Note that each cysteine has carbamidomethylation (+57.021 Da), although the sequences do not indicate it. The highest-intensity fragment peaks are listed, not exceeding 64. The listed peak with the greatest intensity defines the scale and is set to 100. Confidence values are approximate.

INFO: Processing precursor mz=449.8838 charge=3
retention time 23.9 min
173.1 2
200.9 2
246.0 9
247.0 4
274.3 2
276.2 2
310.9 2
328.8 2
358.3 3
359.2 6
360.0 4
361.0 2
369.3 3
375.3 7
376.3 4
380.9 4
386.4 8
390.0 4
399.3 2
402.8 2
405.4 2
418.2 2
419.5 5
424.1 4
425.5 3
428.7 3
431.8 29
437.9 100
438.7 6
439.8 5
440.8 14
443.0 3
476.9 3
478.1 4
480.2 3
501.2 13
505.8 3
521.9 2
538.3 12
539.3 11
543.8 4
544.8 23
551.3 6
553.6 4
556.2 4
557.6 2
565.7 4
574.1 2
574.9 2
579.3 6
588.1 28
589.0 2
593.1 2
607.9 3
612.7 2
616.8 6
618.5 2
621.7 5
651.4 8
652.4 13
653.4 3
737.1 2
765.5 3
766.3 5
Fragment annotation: 173.1 b(2)+ | 480.2 y(4)+ | 501.2 y(8)++ | 544.8 y(9)++ | 551.3 y(5)+ | 588.1 y(10)++ | 616.8 y(11)++
Best match: DGSSYTWAVHPK
ID confidence: 99%
Modified residues: none
Elemental formula: C61H86N16O19
Calculated mass: 1346.6255 Da
Protein: Formate acetyltransferase (C8U37_10680, A0A2T5IM95)
Observed mass: 1346.630 Da

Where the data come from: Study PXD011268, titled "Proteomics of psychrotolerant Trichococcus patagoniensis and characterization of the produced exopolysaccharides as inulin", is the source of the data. The material is from Trichococcus patagoniensis. Sample conditions: strain: DSM 18806T; material: cells; treatment: growth at 30 °C; extract: French press lysate, in-gel tryptic digest; fraction: gel slice a. Protein cleavage by trypsin. Mass spectrometer: LTQ Orbitrap. Fragmentation method: CID. Fragment masses are of low resolution, good to about 0.5 m/z.